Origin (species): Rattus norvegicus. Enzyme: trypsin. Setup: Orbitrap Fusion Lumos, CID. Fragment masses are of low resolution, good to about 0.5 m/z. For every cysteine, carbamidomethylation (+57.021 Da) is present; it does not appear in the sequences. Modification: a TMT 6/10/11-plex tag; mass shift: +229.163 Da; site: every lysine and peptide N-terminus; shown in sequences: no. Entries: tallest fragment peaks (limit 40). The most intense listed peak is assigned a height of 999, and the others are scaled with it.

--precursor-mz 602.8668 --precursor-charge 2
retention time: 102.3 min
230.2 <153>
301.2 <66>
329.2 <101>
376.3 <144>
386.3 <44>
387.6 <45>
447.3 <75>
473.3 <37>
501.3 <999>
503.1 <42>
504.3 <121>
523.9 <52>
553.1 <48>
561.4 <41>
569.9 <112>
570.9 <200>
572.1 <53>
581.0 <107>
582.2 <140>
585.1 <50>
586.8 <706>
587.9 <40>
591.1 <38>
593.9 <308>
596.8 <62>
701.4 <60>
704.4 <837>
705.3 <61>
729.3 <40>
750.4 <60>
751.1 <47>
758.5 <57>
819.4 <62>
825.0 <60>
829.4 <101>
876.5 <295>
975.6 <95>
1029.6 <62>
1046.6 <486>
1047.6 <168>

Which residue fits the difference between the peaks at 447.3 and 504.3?
The distance between the peaks is 57.0, which fits the residue mass of glycine (G), 57.0.

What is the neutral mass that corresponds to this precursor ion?
A neutral mass of 1203.719 Da follows from (m/z − 1.00728) × 2.

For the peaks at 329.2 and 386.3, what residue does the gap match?
The separation is 57.1, consistent with glycine (G) at residue mass 57.0.

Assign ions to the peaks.
376.3: y1
447.3: y2
504.3: y3
704.4: y5
819.4: y6
876.5: y7
329.2: b1
386.3: b2
501.3: b3
701.4: b5
758.5: b6
829.4: b7
301.2: a1
473.3: a3
593.9: precursor-H2O++
705.3: y5 iso1

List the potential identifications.
VGDVTGAK
Conf.: high

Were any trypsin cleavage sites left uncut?
No, none.